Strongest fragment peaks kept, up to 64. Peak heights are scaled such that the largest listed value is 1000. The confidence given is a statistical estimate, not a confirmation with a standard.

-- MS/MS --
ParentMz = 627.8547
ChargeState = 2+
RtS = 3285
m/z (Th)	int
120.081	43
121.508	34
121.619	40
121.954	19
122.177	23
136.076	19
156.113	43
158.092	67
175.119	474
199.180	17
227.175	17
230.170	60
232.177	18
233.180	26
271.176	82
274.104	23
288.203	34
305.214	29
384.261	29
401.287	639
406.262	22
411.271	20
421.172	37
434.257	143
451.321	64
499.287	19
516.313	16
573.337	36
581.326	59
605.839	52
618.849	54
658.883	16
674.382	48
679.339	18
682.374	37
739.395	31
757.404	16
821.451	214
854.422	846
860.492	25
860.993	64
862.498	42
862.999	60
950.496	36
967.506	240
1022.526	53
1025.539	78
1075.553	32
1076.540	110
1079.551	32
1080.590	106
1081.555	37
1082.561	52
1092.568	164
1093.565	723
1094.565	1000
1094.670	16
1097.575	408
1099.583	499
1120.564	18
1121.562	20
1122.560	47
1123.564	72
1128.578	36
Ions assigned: 175.119 -> y1 +R; 288.203 -> y2 +L; 401.287 -> y3 +I; 516.313 -> y4 +D; 573.337 -> y5 +G; 674.382 -> y6 +T; 821.451 -> y7 +F; 434.257 -> b1 +[+304.2071]-E; 581.326 -> b2 +F; 682.374 -> b3 +T; 739.395 -> b4 +G; 854.422 -> b5 +D; 967.506 -> b6 +I; 1080.590 -> b7 +L; 158.092 -> y1-17; 271.176 -> y2-17; 384.261 -> y3-17; 499.287 -> y4-17; 406.262 -> a1; 618.849 -> p-18^2+; 199.180 -> int. IL-28; 227.175 -> int. IL; 274.104 -> int. TGD; 421.172 -> int. FTGD; 120.081 -> imm. F; 305.214 -> cleaved tag
Best hit: [+304.2071]-EFTGDILR (prob. 99%)
Elemental formula: C50[13C]7H92N12[15N]2O17
Explained intensity: 45%

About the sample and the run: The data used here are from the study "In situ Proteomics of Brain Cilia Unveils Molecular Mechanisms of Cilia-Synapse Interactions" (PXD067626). Sample source (organism): Mus musculus. The peptides come from proteins digested with trypsin. Fragmentation | HCD.